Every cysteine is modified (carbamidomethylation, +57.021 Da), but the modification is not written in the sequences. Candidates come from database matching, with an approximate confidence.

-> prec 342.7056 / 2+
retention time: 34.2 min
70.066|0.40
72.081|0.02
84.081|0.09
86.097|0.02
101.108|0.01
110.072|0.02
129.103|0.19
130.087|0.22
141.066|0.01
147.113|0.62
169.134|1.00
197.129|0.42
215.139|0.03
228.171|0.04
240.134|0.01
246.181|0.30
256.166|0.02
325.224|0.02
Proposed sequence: ANPAAIK
Probability: 0.60
Next best: none
Ion assignments:
70.066|0.40 <Imm-P>
72.081|0.02 <?>
84.081|0.09 <Imm-K-17>
86.097|0.02 <Imm-L/I>
101.108|0.01 <Imm-K>
110.072|0.02 <?>
129.103|0.19 <y1-18>
130.087|0.22 <y1-17>
141.066|0.01 <?>
147.113|0.62 <y1>
169.134|1.00 <?>
197.129|0.42 <?>
215.139|0.03 <?>
228.171|0.04 <?>
240.134|0.01 <internal PAA>
246.181|0.30 <?>
256.166|0.02 <internal AAI>
325.224|0.02 <?>

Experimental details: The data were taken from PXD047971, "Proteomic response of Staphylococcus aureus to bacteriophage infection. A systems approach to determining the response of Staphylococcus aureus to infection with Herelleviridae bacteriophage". The sample material stems from Staphylococcus aureus. Experimental condition: strain: SA191REV (sequence type 239); material: cells; medium: LB. Proteins were digested with trypsin. Spectra from Q Exactive HF.